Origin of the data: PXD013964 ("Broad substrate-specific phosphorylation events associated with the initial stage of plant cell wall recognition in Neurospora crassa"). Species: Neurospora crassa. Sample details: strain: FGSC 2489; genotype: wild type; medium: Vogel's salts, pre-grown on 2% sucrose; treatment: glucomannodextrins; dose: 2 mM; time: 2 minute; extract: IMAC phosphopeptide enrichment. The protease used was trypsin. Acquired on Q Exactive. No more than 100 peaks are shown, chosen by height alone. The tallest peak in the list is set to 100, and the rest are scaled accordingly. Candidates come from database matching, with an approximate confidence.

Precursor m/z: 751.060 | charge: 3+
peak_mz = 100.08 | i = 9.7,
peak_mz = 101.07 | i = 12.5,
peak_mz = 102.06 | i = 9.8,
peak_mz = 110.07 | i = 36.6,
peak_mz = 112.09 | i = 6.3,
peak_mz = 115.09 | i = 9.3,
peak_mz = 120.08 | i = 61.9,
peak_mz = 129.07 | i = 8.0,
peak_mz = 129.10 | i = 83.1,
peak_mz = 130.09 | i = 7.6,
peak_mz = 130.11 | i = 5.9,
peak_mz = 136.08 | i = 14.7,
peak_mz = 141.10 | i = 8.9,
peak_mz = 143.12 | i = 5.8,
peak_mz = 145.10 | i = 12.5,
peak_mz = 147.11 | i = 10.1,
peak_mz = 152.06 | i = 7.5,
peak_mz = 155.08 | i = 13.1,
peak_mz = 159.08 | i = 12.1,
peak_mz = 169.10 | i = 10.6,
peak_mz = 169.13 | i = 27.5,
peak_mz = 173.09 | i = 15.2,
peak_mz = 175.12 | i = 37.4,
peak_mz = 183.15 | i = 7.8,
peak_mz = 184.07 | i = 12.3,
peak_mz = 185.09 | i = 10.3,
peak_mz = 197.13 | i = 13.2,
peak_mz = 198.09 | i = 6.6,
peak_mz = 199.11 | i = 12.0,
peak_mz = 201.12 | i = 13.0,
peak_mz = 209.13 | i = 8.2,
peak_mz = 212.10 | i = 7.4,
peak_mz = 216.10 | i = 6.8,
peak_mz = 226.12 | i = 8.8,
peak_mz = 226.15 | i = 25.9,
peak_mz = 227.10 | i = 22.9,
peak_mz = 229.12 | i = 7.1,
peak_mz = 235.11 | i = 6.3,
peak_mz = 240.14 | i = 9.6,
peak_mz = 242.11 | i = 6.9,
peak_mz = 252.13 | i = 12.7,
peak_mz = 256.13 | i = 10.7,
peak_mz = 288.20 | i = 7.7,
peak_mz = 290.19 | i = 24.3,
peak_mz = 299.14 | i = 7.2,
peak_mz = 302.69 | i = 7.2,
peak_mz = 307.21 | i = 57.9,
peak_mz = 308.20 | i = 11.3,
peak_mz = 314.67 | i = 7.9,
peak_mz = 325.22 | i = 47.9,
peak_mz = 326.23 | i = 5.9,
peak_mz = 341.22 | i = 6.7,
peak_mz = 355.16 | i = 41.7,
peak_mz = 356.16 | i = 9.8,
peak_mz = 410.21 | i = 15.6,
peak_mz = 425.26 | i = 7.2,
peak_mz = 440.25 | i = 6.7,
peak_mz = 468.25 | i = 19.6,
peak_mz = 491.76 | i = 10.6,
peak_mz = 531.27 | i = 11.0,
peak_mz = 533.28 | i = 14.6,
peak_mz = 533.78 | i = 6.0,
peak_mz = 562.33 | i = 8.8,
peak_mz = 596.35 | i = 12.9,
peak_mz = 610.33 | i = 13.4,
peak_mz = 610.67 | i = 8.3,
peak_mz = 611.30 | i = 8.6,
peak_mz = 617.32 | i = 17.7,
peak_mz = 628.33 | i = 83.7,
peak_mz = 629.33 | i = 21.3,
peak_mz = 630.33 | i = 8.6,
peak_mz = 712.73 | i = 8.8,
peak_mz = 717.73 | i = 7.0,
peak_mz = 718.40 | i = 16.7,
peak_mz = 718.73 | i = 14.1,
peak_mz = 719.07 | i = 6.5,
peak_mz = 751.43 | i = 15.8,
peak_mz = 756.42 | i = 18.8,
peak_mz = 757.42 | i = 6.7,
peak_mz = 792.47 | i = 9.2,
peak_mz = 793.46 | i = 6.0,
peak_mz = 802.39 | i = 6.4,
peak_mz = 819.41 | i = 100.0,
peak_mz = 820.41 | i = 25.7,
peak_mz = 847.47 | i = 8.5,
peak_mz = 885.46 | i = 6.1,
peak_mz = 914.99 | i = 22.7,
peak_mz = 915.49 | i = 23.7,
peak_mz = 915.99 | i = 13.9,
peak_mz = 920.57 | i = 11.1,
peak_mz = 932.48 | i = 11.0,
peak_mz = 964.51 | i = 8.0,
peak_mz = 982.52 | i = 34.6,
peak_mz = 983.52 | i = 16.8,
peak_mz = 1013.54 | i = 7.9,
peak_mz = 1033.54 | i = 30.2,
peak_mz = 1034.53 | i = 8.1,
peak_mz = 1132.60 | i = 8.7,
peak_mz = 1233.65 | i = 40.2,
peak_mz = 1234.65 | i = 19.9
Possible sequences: {"KPVPEQLKPAT(+79.97)PEKPPMQR": "high, 99%"}
Mods: phosphorylation on T11; Chemical formula: C97H164N27O30PS; Calculated monoisotopic mass: 2250.1596 Da; Matched intensity: 46%; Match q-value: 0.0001; Organism: Neurospora crassa; Order not fixed by the main ion series: K1-P2, P4-L7, P9-T11, P16-Q18
Annotation: 628.33 y5, 307.21 b3-H2O, 325.22 b3, 355.16 PEQ internal, 1233.65 y11-H3PO4, 175.12 y1, 982.52 y8, 226.15 b2, 915.49 y16-H3PO4 2+ iso1, 914.99 y16-H3PO4 2+, 629.33 y5 iso1, 1234.65 y11-H3PO4 iso1, 468.25 PEQL internal, 756.42 y6, 617.32 y11-H3PO4 2+, 983.52 y8 iso1, 718.40 p-H3PO4 3+, 533.28 y9-H3PO4 2+, 718.73 p-H3PO4 3+ iso1, 915.99 y16-H3PO4 2+ iso2, 596.35 PEQLK internal, 101.07 immonium Q, 308.20 b3-NH3, 920.57 b8, 531.27 y4, 491.76 y8 2+, 356.16 PEQ internal iso1, 102.06 immonium E, 792.47 b7, 611.30 y5-NH3, 630.33 y5 iso2, 209.13 b2-NH3, 964.51 y8-H2O, 314.67 y5 2+, 757.42 y6 iso1, 719.07 p-H3PO4 3+ iso2, 112.09 immonium R-NH3, 885.46 y7, 533.78 y9-H3PO4 2+ iso1, 326.23 b3 iso1